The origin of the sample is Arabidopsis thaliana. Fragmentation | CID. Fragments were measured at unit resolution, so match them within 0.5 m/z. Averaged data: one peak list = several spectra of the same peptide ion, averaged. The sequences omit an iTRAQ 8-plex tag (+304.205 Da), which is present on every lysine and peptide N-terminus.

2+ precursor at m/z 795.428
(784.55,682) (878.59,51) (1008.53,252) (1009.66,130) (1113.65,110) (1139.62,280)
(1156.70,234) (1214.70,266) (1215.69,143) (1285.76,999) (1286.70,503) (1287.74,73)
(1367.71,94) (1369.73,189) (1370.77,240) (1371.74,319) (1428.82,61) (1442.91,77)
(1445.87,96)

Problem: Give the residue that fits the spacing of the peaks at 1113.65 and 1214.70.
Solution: Spacing 101.05 -> threonine (T), residue mass 101.05.

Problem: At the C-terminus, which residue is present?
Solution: That is lysine (K).

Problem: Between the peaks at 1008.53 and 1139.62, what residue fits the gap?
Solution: The spacing of 131.09 matches methionine (M), whose residue mass is 131.04.

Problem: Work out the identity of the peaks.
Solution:
784.55: y4
1113.65: y7 +DVD
1214.70: y8 +T
1008.53: b7
1139.62: b8 +M
1009.66: b7 M+1
1215.69: y8 M+1

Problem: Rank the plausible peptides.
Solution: ATDVDAMMK
ID confidence: confident

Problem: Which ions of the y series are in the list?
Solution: y4, y7 and y8.

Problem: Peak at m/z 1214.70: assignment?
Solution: The peak at m/z 1214.70 is the ion y8, which here means the last 8 residues (TDVDAMMK), charge 1+.